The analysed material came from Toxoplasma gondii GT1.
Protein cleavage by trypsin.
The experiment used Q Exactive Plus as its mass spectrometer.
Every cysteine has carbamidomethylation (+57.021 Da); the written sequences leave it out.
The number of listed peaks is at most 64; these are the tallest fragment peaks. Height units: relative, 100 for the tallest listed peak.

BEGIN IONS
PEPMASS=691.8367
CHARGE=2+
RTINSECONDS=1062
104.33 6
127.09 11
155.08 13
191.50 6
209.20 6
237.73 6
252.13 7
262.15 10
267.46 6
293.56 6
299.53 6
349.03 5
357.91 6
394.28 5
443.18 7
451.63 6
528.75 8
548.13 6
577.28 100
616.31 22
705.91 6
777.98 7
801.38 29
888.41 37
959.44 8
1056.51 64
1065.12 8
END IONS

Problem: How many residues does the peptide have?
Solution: The peptide is 15 residues long.

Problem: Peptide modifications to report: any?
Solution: Nope.

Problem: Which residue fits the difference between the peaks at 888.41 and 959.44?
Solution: Delta = 71.03; match: alanine (A) (residue mass 71.04).

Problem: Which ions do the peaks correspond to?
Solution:
262.15,y2 +SR
616.31,y5 +PQE
801.38,y8 +GGA
888.41,y9 +S
959.44,y10 +A
1056.51,y11 +P
528.75,y11++
577.28,y12++ +P
155.08,b2-H2O
252.13,internal-GPP

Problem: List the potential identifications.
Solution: TAGPPASGGAPQESR 0.99

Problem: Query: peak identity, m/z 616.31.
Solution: That's y5 at m/z 616.31, in other words the last 5 residues (PQESR), charge 1+.

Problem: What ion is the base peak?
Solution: The ion at m/z 577.28 is y12++, corresponding to the last 12 residues (PPASGGAPQESR), charge 2+.

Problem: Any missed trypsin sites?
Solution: No missed cleavages.